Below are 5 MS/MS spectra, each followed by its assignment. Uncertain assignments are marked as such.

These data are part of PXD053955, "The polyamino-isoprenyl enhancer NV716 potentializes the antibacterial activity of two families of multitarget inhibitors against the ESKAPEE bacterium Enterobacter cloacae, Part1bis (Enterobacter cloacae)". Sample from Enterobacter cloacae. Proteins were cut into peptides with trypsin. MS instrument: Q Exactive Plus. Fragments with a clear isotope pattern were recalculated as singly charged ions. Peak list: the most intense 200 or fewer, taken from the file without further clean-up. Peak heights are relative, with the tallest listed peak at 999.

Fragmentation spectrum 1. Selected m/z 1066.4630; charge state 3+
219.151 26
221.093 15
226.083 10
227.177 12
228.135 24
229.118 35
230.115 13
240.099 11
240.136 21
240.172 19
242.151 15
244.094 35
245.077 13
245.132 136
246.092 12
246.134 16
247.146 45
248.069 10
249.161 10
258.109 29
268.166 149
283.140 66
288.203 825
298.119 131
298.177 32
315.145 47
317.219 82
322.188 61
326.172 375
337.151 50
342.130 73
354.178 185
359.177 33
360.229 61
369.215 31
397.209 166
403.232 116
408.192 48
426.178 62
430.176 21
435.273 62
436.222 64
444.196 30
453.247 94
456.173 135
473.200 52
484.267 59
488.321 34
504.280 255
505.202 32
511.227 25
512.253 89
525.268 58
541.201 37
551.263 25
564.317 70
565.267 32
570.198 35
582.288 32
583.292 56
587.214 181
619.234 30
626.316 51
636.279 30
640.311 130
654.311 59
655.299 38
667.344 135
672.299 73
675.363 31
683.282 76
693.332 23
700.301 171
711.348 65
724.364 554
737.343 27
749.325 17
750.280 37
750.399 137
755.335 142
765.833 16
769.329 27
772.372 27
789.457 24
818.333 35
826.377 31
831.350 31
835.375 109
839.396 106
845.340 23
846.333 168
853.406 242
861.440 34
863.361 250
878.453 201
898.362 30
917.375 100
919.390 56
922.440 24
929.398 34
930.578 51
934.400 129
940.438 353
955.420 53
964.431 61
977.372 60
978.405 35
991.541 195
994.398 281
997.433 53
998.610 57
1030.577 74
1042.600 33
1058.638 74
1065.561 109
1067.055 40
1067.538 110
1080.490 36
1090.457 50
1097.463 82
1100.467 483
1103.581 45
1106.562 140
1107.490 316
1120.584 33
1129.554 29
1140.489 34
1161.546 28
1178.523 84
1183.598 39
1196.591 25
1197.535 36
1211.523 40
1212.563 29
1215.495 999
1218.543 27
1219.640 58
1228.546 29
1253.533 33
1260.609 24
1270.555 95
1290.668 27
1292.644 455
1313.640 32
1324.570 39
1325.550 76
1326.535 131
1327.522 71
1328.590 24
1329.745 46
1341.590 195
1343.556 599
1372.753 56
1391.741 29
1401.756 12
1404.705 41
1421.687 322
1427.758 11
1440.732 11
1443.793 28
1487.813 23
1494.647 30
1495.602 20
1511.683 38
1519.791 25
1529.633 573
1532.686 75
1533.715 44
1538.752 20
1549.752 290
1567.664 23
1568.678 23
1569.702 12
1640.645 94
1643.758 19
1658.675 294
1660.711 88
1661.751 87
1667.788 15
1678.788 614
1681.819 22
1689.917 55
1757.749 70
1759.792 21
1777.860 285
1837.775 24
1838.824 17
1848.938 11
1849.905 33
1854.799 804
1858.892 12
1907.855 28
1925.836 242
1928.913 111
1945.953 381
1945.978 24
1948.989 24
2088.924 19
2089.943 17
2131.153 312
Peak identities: {"221.093": "int(GY)", "226.083": "int(EN-18)", "229.118": "int(VE)", "244.094": "int(EN)", "245.077": "int(DE)", "245.132": "b2", "246.092": "int(NM)", "246.134": "b2+i", "248.069": "int(C(+57.02)S)", "268.166": "int(APV)", "288.203": "y2", "315.145": "int(WQ)", "326.172": "int(PVE)", "342.130": "int(PDE)", "359.177": "int(NML)", "397.209": "int(APVE)", "403.232": "y3", "408.192": "b3", "456.173": "int(PDEN)", "504.280": "y4", "512.253": "int(PVEW)", "587.214": "int(PDENM)", "640.311": "int(PVEWQ)", "667.344": "y5", "700.301": "int(PDENML)", "724.364": "y6", "749.325": "b6", "755.335": "int(PVEWQD)", "846.333": "b7-17", "853.406": "y7", "863.361": "b7", "919.390": "y15-17^2", "940.438": "y8", "977.372": "b8-17", "994.398": "b8", "1090.457": "b9-17", "1100.467": "y9", "1107.490": "b9", "1215.495": "y10", "1253.533": "b10-17", "1270.555": "b10", "1324.570": "b11-17", "1325.550": "y11-18", "1326.535": "y11-17", "1341.590": "b11", "1343.556": "y11", "1529.633": "y12", "1532.686": "y25^2", "1658.675": "y13", "1757.749": "y14", "1837.775": "y15-17", "1854.799": "y15", "1925.836": "y16"}
Assignment: MIYPDENMLYAPVEWQDC(+57.02)SEGYTDIR as its M+2 isotope
Confidence: 99%

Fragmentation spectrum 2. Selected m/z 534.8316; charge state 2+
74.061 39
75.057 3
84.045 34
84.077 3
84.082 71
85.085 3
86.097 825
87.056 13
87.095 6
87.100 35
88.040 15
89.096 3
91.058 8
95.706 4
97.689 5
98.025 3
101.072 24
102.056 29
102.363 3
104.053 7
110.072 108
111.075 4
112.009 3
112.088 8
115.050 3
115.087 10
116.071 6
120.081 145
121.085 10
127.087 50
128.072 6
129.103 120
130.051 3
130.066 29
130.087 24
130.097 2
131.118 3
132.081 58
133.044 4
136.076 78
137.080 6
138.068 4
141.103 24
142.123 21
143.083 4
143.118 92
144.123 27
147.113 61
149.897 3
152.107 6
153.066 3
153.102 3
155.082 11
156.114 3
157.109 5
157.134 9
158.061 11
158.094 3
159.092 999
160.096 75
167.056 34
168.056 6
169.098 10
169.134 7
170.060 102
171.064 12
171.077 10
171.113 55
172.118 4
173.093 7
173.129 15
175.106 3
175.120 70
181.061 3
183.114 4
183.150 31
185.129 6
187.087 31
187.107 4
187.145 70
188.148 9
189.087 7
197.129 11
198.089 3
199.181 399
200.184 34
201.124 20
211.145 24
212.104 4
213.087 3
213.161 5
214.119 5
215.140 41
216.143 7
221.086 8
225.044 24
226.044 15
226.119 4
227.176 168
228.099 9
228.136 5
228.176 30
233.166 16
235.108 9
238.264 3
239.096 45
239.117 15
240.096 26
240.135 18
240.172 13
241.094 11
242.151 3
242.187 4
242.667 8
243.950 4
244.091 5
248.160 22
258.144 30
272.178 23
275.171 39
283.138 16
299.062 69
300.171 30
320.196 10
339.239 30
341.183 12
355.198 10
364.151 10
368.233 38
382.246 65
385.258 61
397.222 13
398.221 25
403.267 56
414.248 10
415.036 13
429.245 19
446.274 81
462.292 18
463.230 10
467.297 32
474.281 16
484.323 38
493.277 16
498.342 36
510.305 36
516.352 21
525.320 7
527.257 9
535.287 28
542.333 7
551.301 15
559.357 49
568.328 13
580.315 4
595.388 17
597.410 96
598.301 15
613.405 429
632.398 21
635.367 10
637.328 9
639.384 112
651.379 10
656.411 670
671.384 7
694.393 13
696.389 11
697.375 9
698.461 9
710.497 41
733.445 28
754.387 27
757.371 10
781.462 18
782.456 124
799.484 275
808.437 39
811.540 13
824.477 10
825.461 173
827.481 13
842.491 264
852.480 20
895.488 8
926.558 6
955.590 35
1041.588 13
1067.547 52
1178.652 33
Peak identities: {"84.045": "immonium Q-17", "84.082": "immonium K-17", "85.085": "immonium K-17+i", "86.097": "immonium L/I", "87.100": "immonium L/I+i", "101.072": "immonium Q", "129.103": "y1-18", "130.087": "y1-17", "147.113": "y1", "159.092": "immonium W", "160.096": "immonium W+i", "183.150": "int(PI-28)", "199.181": "a2", "200.184": "a2+i", "211.145": "int(PI)", "227.176": "b2", "258.144": "y2-17", "272.178": "int(LW-28)", "275.171": "y2", "300.171": "int(LW)", "320.196": "y5-17^2", "382.246": "int(PIK(+43.01))", "385.258": "a3", "397.222": "int(LWP)", "429.245": "y3-17", "446.274": "y3", "510.305": "b4", "542.333": "y4-17", "559.357": "y4", "568.328": "int(WPIK(+43.01))", "639.384": "y5-17", "656.411": "y5", "825.461": "y6-17", "842.491": "y6"}
Assignment: LLWPIK(+43.01)QK
Confidence: 90%

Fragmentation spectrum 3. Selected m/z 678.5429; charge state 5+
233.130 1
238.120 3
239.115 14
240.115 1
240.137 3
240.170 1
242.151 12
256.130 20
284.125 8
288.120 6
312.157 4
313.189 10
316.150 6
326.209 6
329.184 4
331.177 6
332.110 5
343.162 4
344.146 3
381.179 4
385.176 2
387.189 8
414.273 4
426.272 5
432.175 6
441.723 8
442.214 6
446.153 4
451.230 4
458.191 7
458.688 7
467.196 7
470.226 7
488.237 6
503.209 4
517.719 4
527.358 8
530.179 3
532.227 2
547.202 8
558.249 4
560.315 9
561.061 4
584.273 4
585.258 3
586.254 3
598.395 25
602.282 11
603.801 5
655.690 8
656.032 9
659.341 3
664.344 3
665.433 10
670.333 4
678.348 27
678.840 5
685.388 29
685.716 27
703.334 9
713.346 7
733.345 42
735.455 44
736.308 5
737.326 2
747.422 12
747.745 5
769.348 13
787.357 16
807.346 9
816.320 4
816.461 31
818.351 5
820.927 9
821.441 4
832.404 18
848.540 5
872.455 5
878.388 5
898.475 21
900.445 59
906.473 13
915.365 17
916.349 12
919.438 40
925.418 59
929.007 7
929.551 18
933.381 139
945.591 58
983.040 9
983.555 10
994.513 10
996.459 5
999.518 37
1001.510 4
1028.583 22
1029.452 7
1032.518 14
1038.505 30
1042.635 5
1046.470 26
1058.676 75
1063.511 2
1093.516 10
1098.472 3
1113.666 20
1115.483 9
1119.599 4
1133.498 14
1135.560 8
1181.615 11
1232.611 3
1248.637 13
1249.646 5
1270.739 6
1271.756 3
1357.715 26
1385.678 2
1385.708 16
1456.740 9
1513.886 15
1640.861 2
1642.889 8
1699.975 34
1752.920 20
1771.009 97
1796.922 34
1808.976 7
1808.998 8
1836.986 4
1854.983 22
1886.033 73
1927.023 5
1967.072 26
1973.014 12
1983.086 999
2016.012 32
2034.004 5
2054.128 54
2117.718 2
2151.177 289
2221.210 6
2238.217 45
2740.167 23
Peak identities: {"240.137": "b3-18", "387.189": "b4", "470.226": "b5-18", "488.237": "b5", "584.273": "b6-18", "585.258": "b6-17", "602.282": "b6", "664.344": "y17^3", "703.334": "b7", "818.351": "b8", "915.365": "b9-18", "916.349": "b9-17", "933.381": "b9", "1001.510": "y27^3", "1029.452": "b10-17", "1046.470": "b10", "1063.511": "y29^3", "1115.483": "b11-18", "1119.599": "y20-18^2", "1133.498": "b11", "1385.708": "y25-17^2", "1513.886": "y13-18", "1973.014": "y17-18", "2238.217": "y20-18"}
Assignment: VTGETNTDDLSPAPDAWSRPDIPLH(+57.02)ALAMLK
Confidence: 20%
Alternatives: VTGETNTDDLSPAPDAWSRPDIPLHALAM(+57.02)LK 10%; anything else 70%
Positional isomers that this scan does not fully resolve.

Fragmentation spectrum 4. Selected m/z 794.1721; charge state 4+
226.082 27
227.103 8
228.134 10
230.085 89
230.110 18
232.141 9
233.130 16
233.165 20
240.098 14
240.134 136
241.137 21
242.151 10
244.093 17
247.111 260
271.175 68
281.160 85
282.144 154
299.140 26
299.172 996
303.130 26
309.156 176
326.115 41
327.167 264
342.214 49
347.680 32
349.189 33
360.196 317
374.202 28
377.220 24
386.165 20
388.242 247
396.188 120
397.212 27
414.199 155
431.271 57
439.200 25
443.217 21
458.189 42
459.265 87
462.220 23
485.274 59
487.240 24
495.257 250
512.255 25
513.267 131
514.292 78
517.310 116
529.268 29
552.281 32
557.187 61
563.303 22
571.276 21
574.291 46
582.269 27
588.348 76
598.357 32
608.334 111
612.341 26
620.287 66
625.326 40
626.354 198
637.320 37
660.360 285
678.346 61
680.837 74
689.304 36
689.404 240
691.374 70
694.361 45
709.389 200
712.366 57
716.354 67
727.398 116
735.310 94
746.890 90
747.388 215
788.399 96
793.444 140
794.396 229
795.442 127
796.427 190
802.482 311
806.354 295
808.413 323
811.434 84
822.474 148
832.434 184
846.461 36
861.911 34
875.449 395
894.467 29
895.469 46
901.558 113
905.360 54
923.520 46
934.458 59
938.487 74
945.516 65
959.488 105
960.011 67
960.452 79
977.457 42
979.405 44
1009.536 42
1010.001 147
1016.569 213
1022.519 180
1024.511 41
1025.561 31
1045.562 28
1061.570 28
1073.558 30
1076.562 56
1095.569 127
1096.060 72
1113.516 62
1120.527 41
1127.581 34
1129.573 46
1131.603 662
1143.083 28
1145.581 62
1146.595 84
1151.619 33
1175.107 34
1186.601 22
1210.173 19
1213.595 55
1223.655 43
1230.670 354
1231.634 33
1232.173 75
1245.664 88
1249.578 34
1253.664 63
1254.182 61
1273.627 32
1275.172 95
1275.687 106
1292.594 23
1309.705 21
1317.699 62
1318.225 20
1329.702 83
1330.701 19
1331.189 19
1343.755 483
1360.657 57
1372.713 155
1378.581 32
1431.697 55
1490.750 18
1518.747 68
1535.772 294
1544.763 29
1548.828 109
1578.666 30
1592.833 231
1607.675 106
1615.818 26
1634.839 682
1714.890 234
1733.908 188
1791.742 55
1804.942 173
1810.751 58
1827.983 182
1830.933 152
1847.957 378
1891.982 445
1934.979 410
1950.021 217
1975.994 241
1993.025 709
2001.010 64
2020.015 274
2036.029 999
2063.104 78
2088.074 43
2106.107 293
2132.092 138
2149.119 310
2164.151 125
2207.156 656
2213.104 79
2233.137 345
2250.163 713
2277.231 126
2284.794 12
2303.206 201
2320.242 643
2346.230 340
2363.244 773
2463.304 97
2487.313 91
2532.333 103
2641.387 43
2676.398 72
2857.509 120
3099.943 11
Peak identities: -
Assignment: none found

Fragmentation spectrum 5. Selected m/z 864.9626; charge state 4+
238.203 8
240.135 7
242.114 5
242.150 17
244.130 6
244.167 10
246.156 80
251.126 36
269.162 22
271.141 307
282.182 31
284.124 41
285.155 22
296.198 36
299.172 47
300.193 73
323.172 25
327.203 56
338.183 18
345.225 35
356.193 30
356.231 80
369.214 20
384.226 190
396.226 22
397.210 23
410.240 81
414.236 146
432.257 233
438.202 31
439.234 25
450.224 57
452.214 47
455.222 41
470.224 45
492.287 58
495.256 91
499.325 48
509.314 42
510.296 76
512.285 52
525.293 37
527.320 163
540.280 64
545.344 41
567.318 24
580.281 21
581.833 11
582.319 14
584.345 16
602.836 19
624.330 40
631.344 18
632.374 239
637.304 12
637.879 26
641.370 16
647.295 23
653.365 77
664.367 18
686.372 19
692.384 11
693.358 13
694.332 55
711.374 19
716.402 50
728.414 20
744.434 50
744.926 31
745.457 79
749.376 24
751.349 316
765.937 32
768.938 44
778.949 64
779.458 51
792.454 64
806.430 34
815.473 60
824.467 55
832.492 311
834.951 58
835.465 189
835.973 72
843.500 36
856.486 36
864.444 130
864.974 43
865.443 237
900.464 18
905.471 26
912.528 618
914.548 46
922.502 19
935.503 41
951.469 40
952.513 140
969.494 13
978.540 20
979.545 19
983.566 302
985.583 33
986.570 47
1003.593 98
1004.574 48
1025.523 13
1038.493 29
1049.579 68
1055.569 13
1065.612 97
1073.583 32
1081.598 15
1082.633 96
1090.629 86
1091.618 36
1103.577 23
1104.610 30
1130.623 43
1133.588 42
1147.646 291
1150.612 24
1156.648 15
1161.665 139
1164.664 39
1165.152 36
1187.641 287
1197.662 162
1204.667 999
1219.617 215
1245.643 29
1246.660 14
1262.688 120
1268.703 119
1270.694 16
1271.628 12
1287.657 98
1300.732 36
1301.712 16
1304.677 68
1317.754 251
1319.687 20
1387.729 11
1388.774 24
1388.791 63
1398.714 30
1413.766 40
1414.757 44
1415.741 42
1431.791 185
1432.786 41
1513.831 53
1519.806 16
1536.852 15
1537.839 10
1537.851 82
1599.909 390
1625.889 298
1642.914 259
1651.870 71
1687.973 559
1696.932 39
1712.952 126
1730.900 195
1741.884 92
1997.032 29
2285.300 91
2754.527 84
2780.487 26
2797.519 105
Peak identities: -
Assignment: not identified